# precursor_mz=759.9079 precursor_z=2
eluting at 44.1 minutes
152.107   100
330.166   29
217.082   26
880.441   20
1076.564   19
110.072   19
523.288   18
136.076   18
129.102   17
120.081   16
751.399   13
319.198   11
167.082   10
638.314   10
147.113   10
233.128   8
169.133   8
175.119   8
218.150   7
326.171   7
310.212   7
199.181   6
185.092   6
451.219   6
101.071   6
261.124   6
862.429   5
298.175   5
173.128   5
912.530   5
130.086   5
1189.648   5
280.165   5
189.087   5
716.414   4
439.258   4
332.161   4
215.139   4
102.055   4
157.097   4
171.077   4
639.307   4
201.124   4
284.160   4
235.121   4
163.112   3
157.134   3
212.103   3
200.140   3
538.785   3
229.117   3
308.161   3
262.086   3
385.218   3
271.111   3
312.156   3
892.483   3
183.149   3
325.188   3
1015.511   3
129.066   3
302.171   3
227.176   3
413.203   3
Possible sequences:
  TDLLK(cr)ELDGFTAK [0.99]
Modifications: crotonylation on K5
Chemical formula: C69H111N15O23
Mass error: +2.3 ppm
Bonds covered: 10 of 12
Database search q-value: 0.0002
Protein match: Glutamate synthase [NADPH] large chain (gltB, P09831)
Species: Escherichia coli
Precursor neutral mass: 1517.801 Da
Order not fixed by the main ion series: T1-D2, G9-F10
Interpreted peaks: imm(E) (102.06), imm(F) (120.08), y1-H2O (129.10), y1-NH3 (130.09), y1 (147.11), a2 (189.09), y2-H2O (200.14), y2-NH3 (201.12), b2 (217.08), y2 (218.15), a3 (302.17), b3-H2O (312.16), y3 (319.20), b3 (330.17), LK(cr)E internal (439.26), y5 (523.29), y9++ (538.79), y6 (638.31), y7 (751.40), y8-H2O (862.43), y8 (880.44), y9 (1076.56), y10 (1189.65)

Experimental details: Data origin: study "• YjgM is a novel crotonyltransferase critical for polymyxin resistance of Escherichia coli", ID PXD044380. Sampled organism(s): Escherichia coli. Sample details: material: whole-cell protein; genotype: wild type; extract: crotonyl-lysine peptide enrichment. Protease for the digest: trypsin. Instrument = Q Exactive; fragmentation = HCD.